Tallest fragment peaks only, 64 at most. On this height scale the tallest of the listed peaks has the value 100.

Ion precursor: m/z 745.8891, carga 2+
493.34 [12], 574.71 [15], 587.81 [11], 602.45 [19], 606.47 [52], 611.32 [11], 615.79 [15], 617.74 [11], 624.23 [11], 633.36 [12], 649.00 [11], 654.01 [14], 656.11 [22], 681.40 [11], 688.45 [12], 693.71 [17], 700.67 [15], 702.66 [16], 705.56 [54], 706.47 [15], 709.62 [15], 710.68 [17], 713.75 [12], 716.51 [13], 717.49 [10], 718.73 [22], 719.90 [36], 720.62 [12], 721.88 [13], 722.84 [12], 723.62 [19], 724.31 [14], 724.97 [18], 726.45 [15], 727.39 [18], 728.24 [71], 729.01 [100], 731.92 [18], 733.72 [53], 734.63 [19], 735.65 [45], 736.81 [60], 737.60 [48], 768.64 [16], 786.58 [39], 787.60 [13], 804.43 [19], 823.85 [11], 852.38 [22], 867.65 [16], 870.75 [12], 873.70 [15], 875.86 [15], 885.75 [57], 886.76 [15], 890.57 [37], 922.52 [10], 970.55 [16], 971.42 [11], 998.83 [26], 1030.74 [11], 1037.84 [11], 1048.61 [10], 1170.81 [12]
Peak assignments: {"y6": 493.34, "y7 +I": 606.47, "y8 +V": 705.56, "b9": 786.58, "b10 +V": 885.75, "b13 +ITA": 1170.81, "b9-H2O": 768.64, "b10-H2O": 867.65, "precursor-H2O^2+": 736.81, "y8 13C": 706.47, "b9 13C": 787.60, "b10 13C": 886.76}
Peptide: LADASSAGLVITASAGS
Assignment confidence: good, 90%
Other candidates: none
Modifications: none
Error: +0.8 ppm
Explained intensity: 26%
Bond coverage: 4 of 16
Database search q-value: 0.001
Source protein: MPN domain-containing protein (SELMODRAFT_174670, D8RVI1)
Residues: 297-313
Taxon: Selaginella moellendorffii
Order not fixed by the main ion series: L1-L9, T12-A13, S14-S17

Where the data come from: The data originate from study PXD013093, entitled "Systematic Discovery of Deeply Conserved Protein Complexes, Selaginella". Biological source: Selaginella moellendorffii. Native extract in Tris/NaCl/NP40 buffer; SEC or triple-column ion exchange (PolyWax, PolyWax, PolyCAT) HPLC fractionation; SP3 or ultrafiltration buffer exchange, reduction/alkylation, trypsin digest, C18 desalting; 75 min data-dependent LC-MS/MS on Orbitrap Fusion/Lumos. The sample: run type: fraction series; material: green tissue; extract: native protein extract, size exclusion chromatography; fraction: SEC fraction 04. enzyme=trypsin. The instrument in this experiment was Orbitrap Fusion Lumos. Expect fragment mass errors of up to 0.5 m/z.